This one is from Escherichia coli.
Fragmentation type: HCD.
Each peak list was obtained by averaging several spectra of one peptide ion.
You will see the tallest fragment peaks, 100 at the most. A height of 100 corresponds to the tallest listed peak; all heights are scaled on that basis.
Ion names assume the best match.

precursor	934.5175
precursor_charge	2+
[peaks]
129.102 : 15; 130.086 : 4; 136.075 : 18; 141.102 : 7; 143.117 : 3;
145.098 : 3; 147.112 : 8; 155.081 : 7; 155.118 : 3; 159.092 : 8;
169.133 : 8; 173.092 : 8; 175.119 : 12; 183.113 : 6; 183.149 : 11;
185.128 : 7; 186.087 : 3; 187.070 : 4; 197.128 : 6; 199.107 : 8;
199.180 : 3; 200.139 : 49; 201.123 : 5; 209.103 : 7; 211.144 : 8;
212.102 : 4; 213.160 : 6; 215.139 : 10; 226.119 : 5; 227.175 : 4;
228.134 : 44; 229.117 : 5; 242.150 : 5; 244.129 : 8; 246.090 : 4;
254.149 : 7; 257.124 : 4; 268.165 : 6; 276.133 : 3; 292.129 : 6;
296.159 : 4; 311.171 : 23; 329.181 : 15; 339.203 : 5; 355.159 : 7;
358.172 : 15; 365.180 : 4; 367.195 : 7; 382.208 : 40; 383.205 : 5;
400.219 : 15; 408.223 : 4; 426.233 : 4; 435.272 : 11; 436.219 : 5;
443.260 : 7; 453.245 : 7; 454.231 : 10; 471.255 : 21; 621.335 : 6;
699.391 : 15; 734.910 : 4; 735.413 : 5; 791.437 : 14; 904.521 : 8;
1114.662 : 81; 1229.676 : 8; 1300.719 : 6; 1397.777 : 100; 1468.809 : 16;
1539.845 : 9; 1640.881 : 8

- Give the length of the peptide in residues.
  Peptide length = 18 residues.

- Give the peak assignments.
    175.12 y1
  435.27 y3
  621.34 y5
  791.44 y7
  904.52 y8
  1114.66 y10
  1229.68 y11
  1300.72 y12
  1397.78 y13
  699.39 y13++
  1468.81 y14
  734.91 y14++
  1539.85 y15
  1640.88 y16
  228.13 b2
  329.18 b3
  400.22 b4
  471.26 b5
  311.17 b3-H2O
  382.21 b4-H2O
  453.25 b5-H2O
  454.23 b5-NH3
  200.14 a2
  443.26 a5
  145.10 int(TA-CO)
  155.08 int(TA-H2O)
  173.09 int(TA)
  183.15 int(PI-CO)
  185.13 int(LA)
  187.07 int(AD)
  197.13 int(IT-H2O)
  199.18 int(IL-CO)
  201.12 int(DL-CO)
  211.14 int(PI)
  215.14 int(IT)
  226.12 int(TAA-H2O)
  227.18 int(IL)
  229.12 int(DL)
  242.15 int(GLA)
  244.13 int(TAA)
  355.16 int(APAD)
  383.21 b4-H2O isotope
  735.41 y14++ isotope

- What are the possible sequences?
  NITAAPADPILGLADLFR (high)

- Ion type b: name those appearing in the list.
  b2, b3, b4 and b5.

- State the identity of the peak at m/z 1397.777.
  m/z 1397.777 is y13: the last 13 residues (PADPILGLADLFR), charge 1+.

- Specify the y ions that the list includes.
  y1, y3, y5, y7, y8, y10, y11, y12, y13, y14, y15 and y16.

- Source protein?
  Aspartate aminotransferase (aspC, P00509), residues 4 to 21.